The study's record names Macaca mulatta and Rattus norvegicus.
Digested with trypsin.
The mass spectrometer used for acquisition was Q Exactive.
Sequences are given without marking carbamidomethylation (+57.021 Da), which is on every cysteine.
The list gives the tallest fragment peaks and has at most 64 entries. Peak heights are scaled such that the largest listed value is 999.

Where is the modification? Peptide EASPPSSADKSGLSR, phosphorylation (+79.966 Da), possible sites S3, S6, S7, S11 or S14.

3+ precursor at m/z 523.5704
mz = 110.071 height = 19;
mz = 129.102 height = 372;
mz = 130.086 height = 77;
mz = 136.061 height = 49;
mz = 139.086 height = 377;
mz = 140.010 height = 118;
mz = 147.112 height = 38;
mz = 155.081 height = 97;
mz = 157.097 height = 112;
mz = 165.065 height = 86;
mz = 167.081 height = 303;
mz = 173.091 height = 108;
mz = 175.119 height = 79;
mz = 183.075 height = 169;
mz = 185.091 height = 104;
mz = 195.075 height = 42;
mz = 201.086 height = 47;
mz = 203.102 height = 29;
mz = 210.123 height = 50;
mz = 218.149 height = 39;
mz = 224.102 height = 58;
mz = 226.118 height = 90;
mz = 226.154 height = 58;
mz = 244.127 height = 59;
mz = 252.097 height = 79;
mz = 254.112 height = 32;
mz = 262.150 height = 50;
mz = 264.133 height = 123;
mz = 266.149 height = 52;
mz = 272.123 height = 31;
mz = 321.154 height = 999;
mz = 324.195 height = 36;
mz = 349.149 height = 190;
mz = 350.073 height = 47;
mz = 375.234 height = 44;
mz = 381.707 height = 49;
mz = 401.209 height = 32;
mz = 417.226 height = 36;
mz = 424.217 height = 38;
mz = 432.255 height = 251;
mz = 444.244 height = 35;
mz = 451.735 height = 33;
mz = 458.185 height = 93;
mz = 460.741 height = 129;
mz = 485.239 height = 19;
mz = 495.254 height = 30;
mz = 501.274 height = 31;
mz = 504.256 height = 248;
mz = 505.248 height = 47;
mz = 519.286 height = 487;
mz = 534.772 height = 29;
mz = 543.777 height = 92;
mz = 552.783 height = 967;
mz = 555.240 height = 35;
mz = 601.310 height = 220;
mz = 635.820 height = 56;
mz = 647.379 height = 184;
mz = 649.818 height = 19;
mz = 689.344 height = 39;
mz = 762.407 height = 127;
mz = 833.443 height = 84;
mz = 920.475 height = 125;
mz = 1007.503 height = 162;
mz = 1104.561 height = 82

There is a fit between y10 2+ at 504.256, y11 2+ at 552.783 and y12 2+ at 601.310 and S3, and none between y10 2+ at 504.256, y11 2+ at 552.783 and y12 2+ at 601.310 and S6. Putting the modification on S3 matches y10 2+ at 504.256, y11 2+ at 552.783 and y12 2+ at 601.310; putting it on S7 does not. Ion evidence (y10 2+ at 504.256, y5 at 519.286 and y11 2+ at 552.783) fits S3, not S11. The modification lies on S3, hence EAS[+79.9663]PPSSADKSGLSR.

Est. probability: 99%
Explained peaks: 157.097 (internal PS-CO) | 167.081 (internal PS-H2O) | 173.091 (a2) | 175.119 (y1) | 183.075 (b2-H2O) | 185.091 (internal PS) | 201.086 (b2) | 244.127 (internal DK) | 254.112 (internal PSS-H2O) | 262.150 (y2) | 272.123 (internal PSS) | 324.195 (y6 2+) | 350.073 (b3-H2O) | 375.234 (y3) | 381.707 (y7 2+) | 401.209 (y12 3+) | 417.226 (y8 2+) | 432.255 (y4) | 451.735 (y9-H2O 2+) | 458.185 (internal PSSAD) | 460.741 (y9 2+) | 495.254 (y10-H2O 2+) | 501.274 (y5-H2O) | 504.256 (y10 2+) | 519.286 (y5) | 543.777 (y11-H2O 2+) | 552.783 (y11 2+) | 555.240 (internal PPSSAD) | 601.310 (y12 2+) | 635.820 (y13-H3PO4 2+) | 647.379 (y6) | 762.407 (y7) | 833.443 (y8) | 920.475 (y9) | 1007.503 (y10) | 1104.561 (y11)